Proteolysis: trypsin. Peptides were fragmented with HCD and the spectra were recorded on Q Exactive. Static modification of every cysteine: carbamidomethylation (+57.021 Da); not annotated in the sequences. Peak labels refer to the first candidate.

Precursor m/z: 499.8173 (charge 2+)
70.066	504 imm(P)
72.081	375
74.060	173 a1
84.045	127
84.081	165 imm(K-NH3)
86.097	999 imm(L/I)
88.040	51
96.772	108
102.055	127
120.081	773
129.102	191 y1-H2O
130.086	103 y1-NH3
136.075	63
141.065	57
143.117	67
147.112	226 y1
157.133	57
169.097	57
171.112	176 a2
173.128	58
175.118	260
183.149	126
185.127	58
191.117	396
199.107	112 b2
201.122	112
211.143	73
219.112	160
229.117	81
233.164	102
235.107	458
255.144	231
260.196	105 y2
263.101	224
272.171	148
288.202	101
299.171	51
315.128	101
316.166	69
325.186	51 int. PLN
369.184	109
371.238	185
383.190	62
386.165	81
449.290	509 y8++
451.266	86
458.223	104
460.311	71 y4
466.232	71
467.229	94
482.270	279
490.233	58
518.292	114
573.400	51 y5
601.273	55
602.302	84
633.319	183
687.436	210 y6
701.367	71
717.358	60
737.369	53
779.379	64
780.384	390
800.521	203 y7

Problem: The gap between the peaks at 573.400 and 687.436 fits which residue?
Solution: The gap comes to 114.036. The residue that fits is asparagine (N), residue mass 114.043.

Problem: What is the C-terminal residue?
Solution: The residue is lysine (K).

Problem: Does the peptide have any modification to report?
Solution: Modifications to report: none.

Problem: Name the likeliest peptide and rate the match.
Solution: TPLNISILK
Confidence in the match: 99%
Also possible: none in contention

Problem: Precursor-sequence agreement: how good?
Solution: Compared with the calculated m/z (499.8159), the error amounts to +2.9 ppm.